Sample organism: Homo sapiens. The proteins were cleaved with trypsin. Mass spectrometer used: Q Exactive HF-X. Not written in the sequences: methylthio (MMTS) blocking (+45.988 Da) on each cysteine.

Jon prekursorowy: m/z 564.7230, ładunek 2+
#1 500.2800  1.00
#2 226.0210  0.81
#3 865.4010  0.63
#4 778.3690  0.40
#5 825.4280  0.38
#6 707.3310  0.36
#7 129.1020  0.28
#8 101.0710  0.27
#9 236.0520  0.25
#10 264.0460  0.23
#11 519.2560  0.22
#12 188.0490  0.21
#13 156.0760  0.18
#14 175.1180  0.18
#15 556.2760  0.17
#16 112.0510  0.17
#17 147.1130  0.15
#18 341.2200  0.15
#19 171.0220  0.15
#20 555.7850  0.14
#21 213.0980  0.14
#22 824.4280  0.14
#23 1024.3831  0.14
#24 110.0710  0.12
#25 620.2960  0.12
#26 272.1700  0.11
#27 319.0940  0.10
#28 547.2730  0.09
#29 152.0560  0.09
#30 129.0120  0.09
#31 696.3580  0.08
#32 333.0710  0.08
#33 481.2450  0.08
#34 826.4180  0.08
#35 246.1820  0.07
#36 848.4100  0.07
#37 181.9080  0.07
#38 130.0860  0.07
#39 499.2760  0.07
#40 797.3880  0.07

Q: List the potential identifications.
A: NCSASTSQER
Reliability: 0.99

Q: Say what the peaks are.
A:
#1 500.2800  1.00 unknown
#2 226.0210  0.81 unknown
#3 865.4010  0.63 y8
#4 778.3690  0.40 y7
#5 825.4280  0.38 unknown
#6 707.3310  0.36 y6
#7 129.1020  0.28 unknown
#8 101.0710  0.27 Q immonium
#9 236.0520  0.25 a2
#10 264.0460  0.23 b2
#11 519.2560  0.22 y4
#12 188.0490  0.21 unknown
#13 156.0760  0.18 unknown
#14 175.1180  0.18 y1
#15 556.2760  0.17 unknown
#16 112.0510  0.17 unknown
#17 147.1130  0.15 unknown
#18 341.2200  0.15 unknown
#19 171.0220  0.15 unknown
#20 555.7850  0.14 unknown
#21 213.0980  0.14 unknown
#22 824.4280  0.14 unknown
#23 1024.3831  0.14 unknown
#24 110.0710  0.12 unknown
#25 620.2960  0.12 y5
#26 272.1700  0.11 unknown
#27 319.0940  0.10 unknown
#28 547.2730  0.09 unknown
#29 152.0560  0.09 unknown
#30 129.0120  0.09 unknown
#31 696.3580  0.08 unknown
#32 333.0710  0.08 b3-18
#33 481.2450  0.08 unknown
#34 826.4180  0.08 unknown
#35 246.1820  0.07 unknown
#36 848.4100  0.07 unknown
#37 181.9080  0.07 unknown
#38 130.0860  0.07 unknown
#39 499.2760  0.07 unknown
#40 797.3880  0.07 unknown

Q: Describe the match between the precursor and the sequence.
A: The expected m/z is 564.7241, making the error -1.9 ppm.